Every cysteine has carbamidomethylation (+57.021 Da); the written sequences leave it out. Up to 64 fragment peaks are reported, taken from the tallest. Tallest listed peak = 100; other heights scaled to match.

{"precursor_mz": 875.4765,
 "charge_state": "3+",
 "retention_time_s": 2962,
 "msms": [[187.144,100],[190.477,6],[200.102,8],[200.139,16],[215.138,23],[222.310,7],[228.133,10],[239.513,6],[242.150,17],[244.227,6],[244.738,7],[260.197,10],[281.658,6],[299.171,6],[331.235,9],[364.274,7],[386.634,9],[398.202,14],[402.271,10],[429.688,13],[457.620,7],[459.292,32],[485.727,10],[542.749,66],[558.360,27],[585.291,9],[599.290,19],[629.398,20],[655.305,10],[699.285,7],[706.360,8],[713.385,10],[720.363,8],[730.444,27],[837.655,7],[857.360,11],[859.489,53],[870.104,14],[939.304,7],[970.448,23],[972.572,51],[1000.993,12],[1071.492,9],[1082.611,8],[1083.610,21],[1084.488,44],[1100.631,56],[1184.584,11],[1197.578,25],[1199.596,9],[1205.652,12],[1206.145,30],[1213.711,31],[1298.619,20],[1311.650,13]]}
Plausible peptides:
#1 TIPGDKAGESDINILQLETAVGAAIK (very strong, 99%)
Modifications: none; Error: +0.3 ppm; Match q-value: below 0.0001; Residues whose order the peaks leave open: T1-I2, P3-D11, I25-K26
What each peak is: 187.144 a2 | 200.102 int GAA | 200.139 int KA | 215.138 b2 | 228.133 int IN | 242.150 int LQ | 260.197 y2 | 299.171 int AVGA | 331.235 y3 | 398.202 int PGDK | 402.271 y4 | 459.292 y5 | 558.360 y6 | 629.398 y7 | 706.360 b14++ | 730.444 y8 | 859.489 y9 | 972.572 y10 | 1071.492 b11 | 1082.611 y11-H2O | 1083.610 y11-NH3 | 1100.631 y11 | 1184.584 b12 | 1205.652 y24++ | 1206.145 y24++ iso1 | 1213.711 y12 | 1298.619 b13

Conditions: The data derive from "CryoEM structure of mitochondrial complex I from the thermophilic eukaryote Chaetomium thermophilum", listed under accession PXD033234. Sample species: Thermochaetoides thermophila. Recorded for this sample: material: purified mitochondrial complex I. Protein cleavage by trypsin. Fragmentation was carried out by HCD, with Orbitrap Fusion Lumos as the instrument.